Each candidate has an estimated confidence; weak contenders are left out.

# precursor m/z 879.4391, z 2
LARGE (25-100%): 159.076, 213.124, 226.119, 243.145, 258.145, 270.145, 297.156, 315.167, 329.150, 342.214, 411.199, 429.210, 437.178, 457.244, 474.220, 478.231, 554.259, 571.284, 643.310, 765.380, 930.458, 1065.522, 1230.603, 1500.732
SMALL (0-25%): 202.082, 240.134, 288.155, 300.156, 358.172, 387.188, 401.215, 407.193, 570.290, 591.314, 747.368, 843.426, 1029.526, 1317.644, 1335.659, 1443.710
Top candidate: SAVGGGVSNVSSLADKYF
Estimated confidence: 0.99
Chemical formula: C77H120N20O27 | Monoisotopic mass: 1756.8632 Da | Intensity explained: 67% | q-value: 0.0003 | Source protein: Cytochrome b-c1 complex subunit 1, mitochondrial (ucr-1, P98080) | Species: Caenorhabditis elegans | Observed mass: 1756.864 Da
Ion assignments:
329.150 → y2
457.244 → y3
643.310 → y5
843.426 → y7
930.458 → y8
1029.526 → y9
1230.603 → y11
1443.710 → y14
1500.732 → y15
159.076 → b2
258.145 → b3
315.167 → b4
429.210 → b6
554.259 → y4-18
240.134 → b3-18
297.156 → b4-18
411.199 → b6-18
401.215 → a6
202.082 → internal SN
270.145 → internal SSL-18
288.155 → internal SSL
300.156 → internal LAD
358.172 → internal GVSN
387.188 → internal SLAD
407.193 → internal DKY
478.231 → internal ADKY

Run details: In terms of species, the sample is from Caenorhabditis elegans. Sample conditions: strain: syp-4::ha(ie29); gfp::cosa-1(meIs8); genotype: HA-tagged SYP-4, GFP-tagged COSA-1; material: meiotic nuclei from germline; time: young adult (48 hours after L1); medium: peptone-enriched nematode growth medium with E. coli OP50; treatment: bait: anti-HA antibody (SYP-4::HA); extract: anti-HA immunoprecipitation, in-gel digestion. Digestion protease: chymotrypsin.